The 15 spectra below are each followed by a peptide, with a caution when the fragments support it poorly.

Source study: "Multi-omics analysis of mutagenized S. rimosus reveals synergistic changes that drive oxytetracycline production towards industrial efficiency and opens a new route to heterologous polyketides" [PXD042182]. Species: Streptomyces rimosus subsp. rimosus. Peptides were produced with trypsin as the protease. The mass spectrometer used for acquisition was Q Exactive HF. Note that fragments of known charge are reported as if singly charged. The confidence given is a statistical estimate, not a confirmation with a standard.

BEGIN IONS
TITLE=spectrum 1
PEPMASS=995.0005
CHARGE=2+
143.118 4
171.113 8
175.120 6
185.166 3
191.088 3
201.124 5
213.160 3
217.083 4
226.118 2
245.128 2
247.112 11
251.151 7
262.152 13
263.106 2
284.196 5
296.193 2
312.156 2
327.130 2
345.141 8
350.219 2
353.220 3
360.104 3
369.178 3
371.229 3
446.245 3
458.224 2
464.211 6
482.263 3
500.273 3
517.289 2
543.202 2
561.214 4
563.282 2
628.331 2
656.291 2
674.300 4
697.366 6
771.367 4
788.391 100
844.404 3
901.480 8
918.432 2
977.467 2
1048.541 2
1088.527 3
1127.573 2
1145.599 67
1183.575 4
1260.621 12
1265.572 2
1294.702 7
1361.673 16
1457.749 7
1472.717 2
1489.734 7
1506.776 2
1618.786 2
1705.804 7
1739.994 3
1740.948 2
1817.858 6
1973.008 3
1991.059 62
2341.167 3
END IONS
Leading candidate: AVISEQTDPFIPQVSDSR - high, 99%
Matched intensity: 66%
Source protein: A-factor receptor protein (arpA4, A0ABY3YWR8)
Matched peaks:
y1: 175.120
y2: 262.152
y4: 464.211
y5: 563.282
y7: 788.391
y8: 901.480
y9: 1048.541
y10: 1145.599
y11: 1260.621
y12: 1361.673
y13: 1489.734
y14: 1618.786
y15: 1705.804
b2: 171.113
b3: 284.196
b4: 371.229
b5: 500.273
b6: 628.331
b8: 844.404
b10: 1088.527
y2-NH3: 245.128
y7-NH3: 771.367
y13-NH3: 1472.717
b4-H2O: 353.220
b5-H2O: 482.263
a2: 143.118
internal-VI-CO: 185.166
internal-IS: 201.124
internal-VI: 213.160
internal-SE: 217.083
internal-PQ: 226.118
internal-SEQ-H2O: 327.130
internal-SEQ: 345.141
internal-ISEQ: 458.224

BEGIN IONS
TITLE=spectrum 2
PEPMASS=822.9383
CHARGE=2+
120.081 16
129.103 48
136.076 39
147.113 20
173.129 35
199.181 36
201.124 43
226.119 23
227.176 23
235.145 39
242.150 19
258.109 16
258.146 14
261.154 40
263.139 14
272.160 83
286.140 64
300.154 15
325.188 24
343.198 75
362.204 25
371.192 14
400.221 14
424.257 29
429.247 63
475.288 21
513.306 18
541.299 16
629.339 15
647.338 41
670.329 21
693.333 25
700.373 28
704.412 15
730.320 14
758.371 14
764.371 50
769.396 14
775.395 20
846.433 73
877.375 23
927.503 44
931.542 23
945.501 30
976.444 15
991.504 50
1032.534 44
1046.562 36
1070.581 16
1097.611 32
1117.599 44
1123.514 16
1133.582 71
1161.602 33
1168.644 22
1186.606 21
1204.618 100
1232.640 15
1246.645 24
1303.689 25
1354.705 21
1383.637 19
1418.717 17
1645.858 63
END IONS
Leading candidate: ILGEAGINIAGM[+15.9949]QVSR - fairly high, 90%
Matched intensity: 22%
Source protein: D-3-phosphoglycerate dehydrogenase (serA1, A0ABY3YXS1)
Matched peaks:
y6: 693.333
y7: 764.371
y9: 991.504
y11: 1161.602
y12: 1232.640
y14: 1418.717
b2: 227.176
b6: 541.299
y6-CH4SO: 629.339
y7-CH4SO: 700.373
y9-CH4SO: 927.503
y11-CH4SO: 1097.611
y12-CH4SO: 1168.644
y14-CH4SO: 1354.705
a2: 199.181
a6: 513.306

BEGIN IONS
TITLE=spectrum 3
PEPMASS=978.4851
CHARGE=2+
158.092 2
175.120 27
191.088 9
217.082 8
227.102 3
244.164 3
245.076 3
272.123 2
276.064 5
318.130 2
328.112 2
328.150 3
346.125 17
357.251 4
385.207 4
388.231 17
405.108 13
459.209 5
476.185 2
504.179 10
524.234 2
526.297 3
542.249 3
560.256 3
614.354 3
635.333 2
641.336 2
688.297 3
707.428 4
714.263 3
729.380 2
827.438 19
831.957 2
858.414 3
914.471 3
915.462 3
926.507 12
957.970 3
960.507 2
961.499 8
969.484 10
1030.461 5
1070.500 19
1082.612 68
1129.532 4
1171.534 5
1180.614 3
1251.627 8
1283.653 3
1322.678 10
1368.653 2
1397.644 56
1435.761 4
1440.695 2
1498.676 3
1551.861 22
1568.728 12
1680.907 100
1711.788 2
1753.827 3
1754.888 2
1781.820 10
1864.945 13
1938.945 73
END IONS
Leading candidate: C[+57.0215]DEVLAADRVPAAAEAAAR - high, 99%
Matched intensity: 55%
Source protein: Trans-aconitate 2-methyltransferase (tam1, A0ABY3YT96)
Matched peaks:
y1: 175.120
y4: 388.231
y9: 827.438
y10: 926.507
y11: 1082.612
y16: 1551.861
y17: 1680.907
b2: 276.064
b3: 405.108
b4: 504.179
b6: 688.297
b9: 1030.461
b10: 1129.532
b13: 1368.653
b15: 1568.728
y1-NH3: 158.092
y7-H2O: 641.336
y12-NH3: 1180.614
y14-NH3: 1322.678
y15-NH3: 1435.761
y17-H2O^2: 831.957
a4: 476.185
prec-H2O^2: 969.484
internal-DE-CO: 217.082
internal-DE: 245.076
internal-AAE: 272.123

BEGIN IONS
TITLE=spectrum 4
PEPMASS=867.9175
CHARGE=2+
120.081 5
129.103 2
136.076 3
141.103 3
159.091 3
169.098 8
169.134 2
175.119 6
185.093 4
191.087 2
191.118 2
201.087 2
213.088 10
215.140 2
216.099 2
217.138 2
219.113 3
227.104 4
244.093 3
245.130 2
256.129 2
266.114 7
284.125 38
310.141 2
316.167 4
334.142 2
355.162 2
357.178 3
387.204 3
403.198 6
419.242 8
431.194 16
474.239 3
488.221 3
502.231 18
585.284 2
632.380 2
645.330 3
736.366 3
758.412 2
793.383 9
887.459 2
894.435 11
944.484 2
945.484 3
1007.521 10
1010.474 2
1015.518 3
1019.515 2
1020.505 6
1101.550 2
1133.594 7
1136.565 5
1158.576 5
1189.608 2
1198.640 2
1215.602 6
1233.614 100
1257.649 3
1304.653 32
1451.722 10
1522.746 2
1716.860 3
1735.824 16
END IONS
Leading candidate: DPAFAPELTGSTEPFR - high, 99%
Matched intensity: 77%
Source protein: biotin carboxylase (accC, A0ABY3YZE2)
Matched peaks:
y1: 175.119
y3: 419.242
y6: 736.366
y7: 793.383
y8: 894.435
y9: 1007.521
y10: 1136.565
y11: 1233.614
y12: 1304.653
y13: 1451.722
y14: 1522.746
b2: 213.088
b3: 284.125
b4: 431.194
b5: 502.231
y11-H2O: 1215.602
b3-H2O: 266.114
a2: 185.093
a3: 256.129
a4: 403.198
a5: 474.239
internal-PA-CO: 141.103
internal-PA: 169.098
internal-AF-CO: 191.118
internal-LT: 215.140
internal-AF: 219.113
internal-PE: 227.104
internal-PF: 245.130
internal-PAF: 316.167
internal-PAFA: 387.204
F immonium: 120.081

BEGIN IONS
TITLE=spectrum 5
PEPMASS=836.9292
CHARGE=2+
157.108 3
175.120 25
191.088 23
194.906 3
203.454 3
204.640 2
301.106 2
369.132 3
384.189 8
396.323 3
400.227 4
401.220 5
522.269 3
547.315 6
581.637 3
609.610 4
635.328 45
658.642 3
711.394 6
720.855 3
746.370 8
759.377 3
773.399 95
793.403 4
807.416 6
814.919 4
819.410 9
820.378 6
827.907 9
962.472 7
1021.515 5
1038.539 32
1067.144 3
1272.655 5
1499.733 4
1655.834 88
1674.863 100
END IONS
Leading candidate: RQQAQVPTEPHPER - fairly high, 90%
Matched intensity: 29%
Source protein: Cell division protein SepF (sepF2, A0ABY3Z9D7)
Matched peaks:
y1: 175.120
y3: 401.220
y5: 635.328
y8: 962.472
b6: 711.394
b9: 1038.539
b11: 1272.655
y1-H2O: 157.108
y3-NH3: 384.189
y6-H2O: 746.370
y9-H2O^2: 522.269
y13-NH3: 1499.733
b9-NH3: 1021.515

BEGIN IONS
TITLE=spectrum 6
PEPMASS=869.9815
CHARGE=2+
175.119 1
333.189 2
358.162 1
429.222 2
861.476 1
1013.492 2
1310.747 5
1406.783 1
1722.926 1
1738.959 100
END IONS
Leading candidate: SANRPAAVVVLAAGEGTR - low, 60%
Matched peaks:
y1: 175.119
y3: 333.189
y14: 1310.747
b4: 429.222
b15: 1406.783
prec-NH3^2: 861.476
prec: 1738.959

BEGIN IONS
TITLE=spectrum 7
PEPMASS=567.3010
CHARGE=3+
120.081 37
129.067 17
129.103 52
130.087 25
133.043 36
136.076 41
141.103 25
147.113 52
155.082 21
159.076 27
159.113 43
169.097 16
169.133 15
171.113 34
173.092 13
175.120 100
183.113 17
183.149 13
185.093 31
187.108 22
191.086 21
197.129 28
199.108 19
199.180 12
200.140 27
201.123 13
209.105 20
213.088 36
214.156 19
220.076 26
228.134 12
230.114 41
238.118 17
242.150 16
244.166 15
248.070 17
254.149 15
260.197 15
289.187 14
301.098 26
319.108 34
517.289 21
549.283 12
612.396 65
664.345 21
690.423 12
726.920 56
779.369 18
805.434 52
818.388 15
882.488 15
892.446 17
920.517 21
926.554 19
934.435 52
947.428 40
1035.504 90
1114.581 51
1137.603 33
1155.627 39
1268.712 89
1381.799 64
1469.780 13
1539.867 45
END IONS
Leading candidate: C[+57.0215]SALLQQATDAPLRR - high, 99%
Matched intensity: 32%
Source protein: HTH-type transcriptional regulator/BAS1801 (SRIMR7_06245, A0ABY3YW64)
Matched peaks:
y1: 175.120
y5: 612.396
y10: 1155.627
y11: 1268.712
y12: 1381.799
y13^2: 726.920
y14: 1539.867
b2: 248.070
b3: 319.108
y8-NH3: 882.488
b3-H2O: 301.098
a1: 133.043
a2: 220.076

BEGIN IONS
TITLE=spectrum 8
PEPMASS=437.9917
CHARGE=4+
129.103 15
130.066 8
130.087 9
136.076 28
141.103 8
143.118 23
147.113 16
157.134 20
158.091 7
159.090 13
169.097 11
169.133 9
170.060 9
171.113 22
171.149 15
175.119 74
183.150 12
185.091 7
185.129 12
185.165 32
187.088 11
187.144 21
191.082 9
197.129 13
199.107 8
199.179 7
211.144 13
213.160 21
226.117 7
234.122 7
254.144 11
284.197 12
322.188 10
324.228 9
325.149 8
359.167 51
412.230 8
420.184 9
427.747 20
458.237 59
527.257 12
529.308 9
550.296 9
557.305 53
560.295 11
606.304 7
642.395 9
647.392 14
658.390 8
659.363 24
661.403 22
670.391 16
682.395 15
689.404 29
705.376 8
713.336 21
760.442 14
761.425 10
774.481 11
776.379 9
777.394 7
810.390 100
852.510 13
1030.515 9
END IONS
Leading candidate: RSDVVIVAVPWDGHAK - high, 99%
Matched intensity: 37%
Source protein: Prephenate dehydrogenase (SRIMR7_29640, A0ABY3Z7M9)
Matched peaks:
y1: 147.113
y4: 412.230
y5: 527.257
y6: 713.336
y7: 810.390
b3: 359.167
b4: 458.237
b5: 557.305
b6: 670.391
y1-H2O: 129.103
y1-NH3: 130.087
a5: 529.308
a6: 642.395
internal-IVA: 284.197
W immonium: 159.090

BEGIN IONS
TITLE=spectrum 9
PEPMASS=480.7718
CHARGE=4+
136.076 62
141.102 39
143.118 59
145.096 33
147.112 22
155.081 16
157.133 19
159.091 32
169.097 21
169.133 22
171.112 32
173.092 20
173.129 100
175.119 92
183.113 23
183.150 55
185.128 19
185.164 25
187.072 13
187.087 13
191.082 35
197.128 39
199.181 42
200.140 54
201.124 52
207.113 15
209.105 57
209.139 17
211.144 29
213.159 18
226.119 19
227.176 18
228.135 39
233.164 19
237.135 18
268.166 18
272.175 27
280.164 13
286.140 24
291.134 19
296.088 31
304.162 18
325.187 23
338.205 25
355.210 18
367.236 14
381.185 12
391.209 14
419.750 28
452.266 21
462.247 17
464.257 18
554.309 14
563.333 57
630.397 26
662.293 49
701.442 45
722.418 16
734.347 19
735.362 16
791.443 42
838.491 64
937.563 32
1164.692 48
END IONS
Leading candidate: SLGSSNPINIVHATVAALR - fairly high, 90%
Matched intensity: 25%
Source protein: Small ribosomal subunit protein uS5 (rpsE, A0ABY3Z435)
Matched peaks:
y1: 175.119
y6: 630.397
y8: 838.491
y8^2: 419.750
y9: 937.563
y11: 1164.692
b2: 201.124
b2-H2O: 183.113
a2: 173.129
internal-NPI: 325.187

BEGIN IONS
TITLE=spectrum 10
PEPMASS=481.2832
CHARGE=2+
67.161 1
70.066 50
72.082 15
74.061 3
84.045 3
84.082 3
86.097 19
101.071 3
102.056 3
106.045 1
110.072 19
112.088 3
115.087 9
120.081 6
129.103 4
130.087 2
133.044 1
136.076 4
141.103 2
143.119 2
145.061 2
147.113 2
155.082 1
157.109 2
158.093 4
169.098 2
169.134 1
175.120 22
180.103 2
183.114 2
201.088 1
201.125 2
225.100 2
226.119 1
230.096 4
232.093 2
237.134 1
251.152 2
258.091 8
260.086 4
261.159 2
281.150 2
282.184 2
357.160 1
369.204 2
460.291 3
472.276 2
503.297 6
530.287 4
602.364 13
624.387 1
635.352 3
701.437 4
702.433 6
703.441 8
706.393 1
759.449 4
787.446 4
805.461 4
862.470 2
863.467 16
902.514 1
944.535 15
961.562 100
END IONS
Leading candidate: RVAFLAER - fairly high, 85%
Matched intensity: 45%
Source protein: NH(3)-dependent NAD(+) synthetase (nadE1, A0ABY3YY40)
Matched peaks:
y1: 175.120
y5: 635.352
y6: 706.393
y7: 805.461
b7: 787.446
y1-H2O: 157.109
y1-NH3: 158.093
a7: 759.449
prec-H2O^2: 472.276
prec: 961.562
V immonium: 72.082
E-H2O immonium: 84.045
L/I immonium: 86.097
E immonium: 102.056
R-NH3 immonium: 112.088
F immonium: 120.081

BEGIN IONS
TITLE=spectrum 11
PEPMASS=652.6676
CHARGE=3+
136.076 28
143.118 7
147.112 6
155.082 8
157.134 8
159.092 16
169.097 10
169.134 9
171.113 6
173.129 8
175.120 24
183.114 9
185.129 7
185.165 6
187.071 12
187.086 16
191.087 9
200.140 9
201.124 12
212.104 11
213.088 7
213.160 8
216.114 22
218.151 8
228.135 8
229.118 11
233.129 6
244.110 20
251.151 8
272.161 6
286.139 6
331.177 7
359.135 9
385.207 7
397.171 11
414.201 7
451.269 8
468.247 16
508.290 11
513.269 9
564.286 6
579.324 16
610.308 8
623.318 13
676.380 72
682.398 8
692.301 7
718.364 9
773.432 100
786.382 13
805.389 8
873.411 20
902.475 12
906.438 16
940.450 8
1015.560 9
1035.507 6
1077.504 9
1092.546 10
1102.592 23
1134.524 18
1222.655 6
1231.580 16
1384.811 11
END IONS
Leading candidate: QVDAVVLPGGFSYGDYLR - high, 98%
Matched intensity: 26%
Source protein: Phosphoribosylformylglycinamidine synthase subunit PurQ (purQ, A0ABY3Z311)
Matched peaks:
y1: 175.120
y3: 451.269
y5: 623.318
y6: 786.382
y7: 873.411
y9: 1077.504
y10: 1134.524
y11: 1231.580
b2: 228.135
b4: 414.201
b5: 513.269
b4-NH3: 397.171
a2: 200.140
internal-PGG: 212.104
internal-VDA: 286.139
internal-VDAV: 385.207
Y immonium: 136.076

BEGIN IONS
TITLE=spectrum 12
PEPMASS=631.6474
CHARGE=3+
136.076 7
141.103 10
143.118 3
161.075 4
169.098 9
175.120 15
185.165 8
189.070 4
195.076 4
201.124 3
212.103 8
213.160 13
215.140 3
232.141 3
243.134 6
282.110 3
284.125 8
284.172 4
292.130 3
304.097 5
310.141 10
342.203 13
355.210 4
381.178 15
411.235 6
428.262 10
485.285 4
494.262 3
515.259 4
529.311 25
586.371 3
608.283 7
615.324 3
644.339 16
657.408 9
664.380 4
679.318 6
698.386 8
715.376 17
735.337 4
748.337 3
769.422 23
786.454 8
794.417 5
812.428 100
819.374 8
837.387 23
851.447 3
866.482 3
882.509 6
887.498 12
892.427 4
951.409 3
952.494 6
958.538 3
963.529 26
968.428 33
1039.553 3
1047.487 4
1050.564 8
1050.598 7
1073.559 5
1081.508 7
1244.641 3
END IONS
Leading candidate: GEGNHLASAMIPADTPGVR - high, 99%
Matched intensity: 51%
Source protein: Acyl-CoA dehydrogenase YdbM (ydbM, A0ABY3ZDR6)
Matched peaks:
y1: 175.120
y4: 428.262
y5: 529.311
y6: 644.339
y7: 715.376
y8: 812.428
b6: 608.283
b7: 679.318
b9: 837.387
b10: 968.428
b11: 1081.508
y4-NH3: 411.235
y8-H2O: 794.417
b8-H2O: 748.337
b9-H2O: 819.374
b10-NH3: 951.409
internal-PA-CO: 141.103
internal-PA: 169.098
internal-PAD: 284.125

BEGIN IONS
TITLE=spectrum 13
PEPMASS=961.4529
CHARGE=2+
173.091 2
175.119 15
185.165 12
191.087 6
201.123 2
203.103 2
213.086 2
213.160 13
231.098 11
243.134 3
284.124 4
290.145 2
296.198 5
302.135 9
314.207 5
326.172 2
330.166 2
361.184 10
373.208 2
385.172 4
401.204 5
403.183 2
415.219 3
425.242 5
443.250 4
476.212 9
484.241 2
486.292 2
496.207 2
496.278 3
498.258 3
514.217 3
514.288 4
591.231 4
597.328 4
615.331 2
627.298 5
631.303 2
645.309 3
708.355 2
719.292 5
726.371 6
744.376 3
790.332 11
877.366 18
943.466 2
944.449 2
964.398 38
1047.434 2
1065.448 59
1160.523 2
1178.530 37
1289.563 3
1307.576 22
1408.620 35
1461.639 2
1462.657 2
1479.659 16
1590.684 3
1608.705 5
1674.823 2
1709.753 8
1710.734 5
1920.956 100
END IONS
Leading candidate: IVTEATELTSSAQDDADR - high, 99%
Matched intensity: 74%
Source protein: Large Ala/Glu-rich protein (SRIMR7_12445, A0ABY3YYP5)
Matched peaks:
y1: 175.119
y2: 290.145
y3: 361.184
y4: 476.212
y5: 591.231
y6: 719.292
y7: 790.332
y8: 877.366
y9: 964.398
y10: 1065.448
y11: 1178.530
y12: 1307.576
y13: 1408.620
y14: 1479.659
y15: 1608.705
y16: 1709.753
b2: 213.160
b3: 314.207
b4: 443.250
b5: 514.288
b6: 615.331
b7: 744.376
y10-H2O: 1047.434
y11-H2O: 1160.523
y12-H2O: 1289.563
y14-H2O: 1461.639
y15-H2O: 1590.684
b3-H2O: 296.198
b4-H2O: 425.242
b5-H2O: 496.278
b6-H2O: 597.328
b7-H2O: 726.371
a2: 185.165
a5: 486.292
internal-AT: 173.091
internal-VT: 201.123
internal-TE-CO: 203.103
internal-TE-H2O: 213.086
internal-TE: 231.098
internal-EL: 243.134
internal-TEA-H2O: 284.124
internal-TEA: 302.135
internal-VTE: 330.166
internal-VTEA: 401.204
internal-TEAT: 403.183
internal-ATEL: 415.219

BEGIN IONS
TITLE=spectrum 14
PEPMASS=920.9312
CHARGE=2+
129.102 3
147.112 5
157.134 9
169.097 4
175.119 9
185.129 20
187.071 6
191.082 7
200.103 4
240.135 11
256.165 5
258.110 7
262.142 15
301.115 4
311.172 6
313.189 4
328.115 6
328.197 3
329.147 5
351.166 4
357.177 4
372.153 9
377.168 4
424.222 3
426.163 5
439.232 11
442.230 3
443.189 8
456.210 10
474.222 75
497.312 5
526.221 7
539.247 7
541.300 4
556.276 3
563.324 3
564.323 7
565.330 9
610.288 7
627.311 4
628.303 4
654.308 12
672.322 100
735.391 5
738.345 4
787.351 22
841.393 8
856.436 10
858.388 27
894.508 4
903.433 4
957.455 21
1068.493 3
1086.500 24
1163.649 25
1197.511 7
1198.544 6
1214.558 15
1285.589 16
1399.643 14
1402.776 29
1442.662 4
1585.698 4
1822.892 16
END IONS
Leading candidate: LAAGENAQEVADPTPDDK - high, 99%
Matched intensity: 70%
Source protein: type I site-specific deoxyribonuclease (SRIMR7_20905, A0ABY3Z3S4)
Matched peaks:
y1: 147.112
y2: 262.142
y3: 377.168
y4: 474.222
y6: 672.322
y7: 787.351
y8: 858.388
y9: 957.455
y10: 1086.500
y11: 1214.558
y12: 1285.589
y13: 1399.643
y15: 1585.698
b2: 185.129
b3: 256.165
b4: 313.189
b5: 442.230
b6: 556.276
b7: 627.311
y1-H2O: 129.102
y4-H2O: 456.210
y6-H2O: 654.308
y10-H2O: 1068.493
b5-H2O: 424.222
b6-NH3: 539.247
b7-NH3: 610.288
b8-NH3: 738.345
a2: 157.134
internal-GE: 187.071
internal-AQ: 200.103
internal-QE: 258.110
internal-GEN: 301.115
internal-PDD: 328.115
internal-AQE: 329.147
internal-QEV: 357.177
internal-AGEN: 372.153
internal-ENAQ: 443.189

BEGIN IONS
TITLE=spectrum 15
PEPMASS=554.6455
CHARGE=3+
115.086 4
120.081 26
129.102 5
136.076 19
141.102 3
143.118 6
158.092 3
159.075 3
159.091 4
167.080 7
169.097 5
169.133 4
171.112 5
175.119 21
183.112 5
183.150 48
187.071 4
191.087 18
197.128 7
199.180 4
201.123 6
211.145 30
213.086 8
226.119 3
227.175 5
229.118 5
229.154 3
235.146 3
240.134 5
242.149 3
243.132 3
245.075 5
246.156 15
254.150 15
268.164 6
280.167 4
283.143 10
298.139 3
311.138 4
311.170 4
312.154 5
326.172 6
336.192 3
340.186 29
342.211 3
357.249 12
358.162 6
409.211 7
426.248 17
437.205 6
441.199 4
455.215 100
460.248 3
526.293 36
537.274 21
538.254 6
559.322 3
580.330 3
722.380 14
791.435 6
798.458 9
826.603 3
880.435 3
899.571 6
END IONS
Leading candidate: VGNLGATTLLYVVDAR - fairly high, 90%
Matched intensity: 13%
Source protein: Arginine--tRNA ligase (argS3, A0ABY3Z4H3)
Matched peaks:
y1: 175.119
y2: 246.156
y4: 460.248
y5: 559.322
y5^2: 280.167
y6: 722.380
y1-NH3: 158.092
a2: 129.102
Y immonium: 136.076